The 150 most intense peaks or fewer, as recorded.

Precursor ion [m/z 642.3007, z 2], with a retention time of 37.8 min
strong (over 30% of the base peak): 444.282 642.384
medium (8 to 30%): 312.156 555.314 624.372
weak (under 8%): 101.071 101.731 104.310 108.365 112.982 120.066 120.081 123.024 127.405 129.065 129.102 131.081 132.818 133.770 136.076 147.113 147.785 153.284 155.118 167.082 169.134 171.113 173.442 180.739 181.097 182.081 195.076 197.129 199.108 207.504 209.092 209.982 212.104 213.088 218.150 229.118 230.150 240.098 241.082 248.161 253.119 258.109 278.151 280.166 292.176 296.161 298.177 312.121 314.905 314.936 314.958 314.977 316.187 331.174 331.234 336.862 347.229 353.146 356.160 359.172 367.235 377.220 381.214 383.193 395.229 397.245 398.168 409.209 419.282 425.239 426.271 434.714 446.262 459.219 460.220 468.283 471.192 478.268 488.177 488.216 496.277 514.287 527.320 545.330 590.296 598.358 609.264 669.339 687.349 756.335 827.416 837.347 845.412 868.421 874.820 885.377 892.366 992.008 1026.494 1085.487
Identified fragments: 101.071 a1; 120.081 Imm-F; 136.076 Imm-Y; 182.081 y1; 240.098 b2-18; 241.082 b2-17; 253.119 y2; 258.109 b2; 312.121 b3-17; 381.214 y3; 398.168 b4-18; 434.714 y7(2+); 609.264 b6-18; 756.335 b7-18; 868.421 y7; 885.377 b8-18; 1026.494 y9; 1085.487 b10-17
Plausible peptides:
* QEASPNFEKAY (85%)
PTMs: none
Chemical formula: C57H82N14O20
Mass error: +3.0 ppm
Explained intensity: 6%
Cleavages seen: 5 of 10
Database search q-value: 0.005
Protein's organism: Homo sapiens
Stretches of unproven order: Q1-E2, A3-S4, P5-E8

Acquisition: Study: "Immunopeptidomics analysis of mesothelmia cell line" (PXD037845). Species sampled: Homo sapiens. A protease was not used on the sample before the peptides were measured. Instrument = Orbitrap Fusion.